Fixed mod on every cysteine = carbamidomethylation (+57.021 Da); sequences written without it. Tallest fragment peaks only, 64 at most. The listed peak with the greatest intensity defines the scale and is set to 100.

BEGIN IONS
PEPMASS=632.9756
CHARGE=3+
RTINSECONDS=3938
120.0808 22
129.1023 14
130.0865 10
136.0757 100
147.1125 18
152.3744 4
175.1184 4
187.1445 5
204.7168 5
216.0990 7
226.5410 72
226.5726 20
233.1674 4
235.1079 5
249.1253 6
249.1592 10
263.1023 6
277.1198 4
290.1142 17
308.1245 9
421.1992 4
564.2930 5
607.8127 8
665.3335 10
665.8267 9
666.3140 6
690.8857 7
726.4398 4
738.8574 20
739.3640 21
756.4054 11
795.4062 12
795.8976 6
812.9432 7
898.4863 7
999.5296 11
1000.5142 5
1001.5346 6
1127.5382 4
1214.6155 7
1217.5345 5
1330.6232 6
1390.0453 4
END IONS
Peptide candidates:
1. GSYLFDSQTGDRFYLK [99%]
PTMs: none | Share of listed intensity explained: 59% | Bonds covered: 9 of 15 | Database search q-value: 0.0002
Identified fragments:
y1: 147.1125
y5: 726.4398
y7: 898.4863
y8: 999.5296
y9^2: 564.2930
y10: 1214.6155
y10^2: 607.8127
y11^2: 665.3335
y12^2: 738.8574
y13^2: 795.4062
b3: 308.1245
y1-H2O: 129.1023
y1-NH3: 130.0865
b3-H2O: 290.1142
int(SQ): 216.0990
int(FD-CO): 235.1079
int(FD): 263.1023
imm. F: 120.0808
imm. Y: 136.0757
y12^2 13C: 739.3640

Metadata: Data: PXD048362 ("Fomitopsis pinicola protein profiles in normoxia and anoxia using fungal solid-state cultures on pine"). The sample was sourced from Fomitopsis pinicola. Protein cleavage by trypsin. The instrument was Orbitrap Exploris 480.